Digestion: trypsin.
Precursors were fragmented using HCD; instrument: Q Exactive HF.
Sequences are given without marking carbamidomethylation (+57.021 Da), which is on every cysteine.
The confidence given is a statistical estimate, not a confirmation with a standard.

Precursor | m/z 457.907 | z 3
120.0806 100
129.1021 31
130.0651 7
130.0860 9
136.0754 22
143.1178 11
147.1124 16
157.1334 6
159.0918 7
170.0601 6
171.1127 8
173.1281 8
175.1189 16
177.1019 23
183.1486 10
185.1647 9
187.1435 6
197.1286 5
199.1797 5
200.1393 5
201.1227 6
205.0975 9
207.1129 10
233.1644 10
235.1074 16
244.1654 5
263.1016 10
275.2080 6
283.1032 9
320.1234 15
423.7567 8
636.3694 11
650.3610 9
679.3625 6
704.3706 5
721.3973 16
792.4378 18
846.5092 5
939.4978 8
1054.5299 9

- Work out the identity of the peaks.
  147.11 y1 +K | 275.21 y2 +K | 650.36 y5 +NFN | 721.40 y6 +A | 792.44 y7 +A | 939.50 y8 +F | 1054.53 y9 +D | 171.11 b2 +IG | 129.10 y1-H2O | 130.09 y1-NH3 | 704.37 y6-NH3 | 143.12 a2 | 177.10 int. GF-CO | 205.10 int. GF | 235.11 int. FD-CO | 263.10 int. FD | 320.12 int. GFD | 120.08 imm F

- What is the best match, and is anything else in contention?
  IGFDFAANFNKK (0.99)